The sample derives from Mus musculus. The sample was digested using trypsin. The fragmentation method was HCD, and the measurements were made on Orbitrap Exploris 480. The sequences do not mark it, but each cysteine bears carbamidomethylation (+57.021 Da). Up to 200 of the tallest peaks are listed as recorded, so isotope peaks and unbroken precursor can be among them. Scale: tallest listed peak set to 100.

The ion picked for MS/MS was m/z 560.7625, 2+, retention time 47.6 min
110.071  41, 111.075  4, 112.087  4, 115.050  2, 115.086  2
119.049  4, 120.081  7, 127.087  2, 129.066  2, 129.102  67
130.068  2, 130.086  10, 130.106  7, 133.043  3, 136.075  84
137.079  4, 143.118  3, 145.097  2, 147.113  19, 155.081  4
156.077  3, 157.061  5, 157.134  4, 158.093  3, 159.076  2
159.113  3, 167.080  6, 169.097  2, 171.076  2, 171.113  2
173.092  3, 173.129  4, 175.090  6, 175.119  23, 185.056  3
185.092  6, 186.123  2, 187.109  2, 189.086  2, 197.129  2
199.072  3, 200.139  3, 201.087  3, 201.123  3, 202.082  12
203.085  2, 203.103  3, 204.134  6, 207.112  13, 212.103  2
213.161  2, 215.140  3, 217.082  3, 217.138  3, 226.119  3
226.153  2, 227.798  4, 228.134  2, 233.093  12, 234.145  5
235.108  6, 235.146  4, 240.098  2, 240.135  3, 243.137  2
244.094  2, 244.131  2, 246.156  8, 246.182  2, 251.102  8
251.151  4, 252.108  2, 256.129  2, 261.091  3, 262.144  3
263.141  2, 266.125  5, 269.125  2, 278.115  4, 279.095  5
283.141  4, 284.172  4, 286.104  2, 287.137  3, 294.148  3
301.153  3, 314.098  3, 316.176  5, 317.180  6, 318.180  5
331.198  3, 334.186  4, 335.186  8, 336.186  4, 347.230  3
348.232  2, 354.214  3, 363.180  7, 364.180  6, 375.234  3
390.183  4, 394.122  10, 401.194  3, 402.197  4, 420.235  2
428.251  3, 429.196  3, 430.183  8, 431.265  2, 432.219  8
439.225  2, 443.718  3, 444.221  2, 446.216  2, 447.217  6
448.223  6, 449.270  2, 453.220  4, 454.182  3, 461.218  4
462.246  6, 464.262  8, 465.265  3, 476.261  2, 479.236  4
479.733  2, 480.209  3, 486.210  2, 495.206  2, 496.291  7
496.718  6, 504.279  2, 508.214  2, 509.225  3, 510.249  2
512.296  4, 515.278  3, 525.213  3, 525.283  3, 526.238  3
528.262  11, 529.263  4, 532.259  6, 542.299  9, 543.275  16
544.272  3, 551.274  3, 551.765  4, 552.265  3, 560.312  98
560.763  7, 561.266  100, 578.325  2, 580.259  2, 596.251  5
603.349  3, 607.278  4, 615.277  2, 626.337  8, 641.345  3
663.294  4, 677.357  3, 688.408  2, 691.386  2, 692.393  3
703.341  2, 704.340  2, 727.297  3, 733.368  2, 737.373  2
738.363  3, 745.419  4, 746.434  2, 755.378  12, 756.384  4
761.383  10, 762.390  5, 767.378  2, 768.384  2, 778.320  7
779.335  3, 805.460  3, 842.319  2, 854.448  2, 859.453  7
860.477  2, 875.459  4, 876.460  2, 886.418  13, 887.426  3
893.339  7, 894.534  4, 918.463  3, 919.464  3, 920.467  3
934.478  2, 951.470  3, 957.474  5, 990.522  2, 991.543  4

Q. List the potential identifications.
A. YAMENHSLR, 99%

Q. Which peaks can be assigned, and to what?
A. 110.071 imm(H), 111.075 imm(H)+i, 112.087 imm(R-17), 136.075 imm(Y), 137.079 imm(Y)+i, 158.093 y1-17, 175.119 y1, 207.112 a2, 235.108 b2, 375.234 y3, 443.718 y7^2, 444.221 y7^2+i, 479.236 y8^2, 479.733 y8^2+i, 512.296 y4, 551.765 prec-18^2, 552.265 prec-18^2+i, 560.763 prec^2, 626.337 y5, 737.373 y6-18, 738.363 y6-17, 755.378 y6, 756.384 y6+i, 886.418 y7, 887.426 y7+i, 957.474 y8

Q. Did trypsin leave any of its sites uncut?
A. No missed sites.

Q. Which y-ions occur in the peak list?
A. y1, y3, y4, y5, y6, y7 and y8.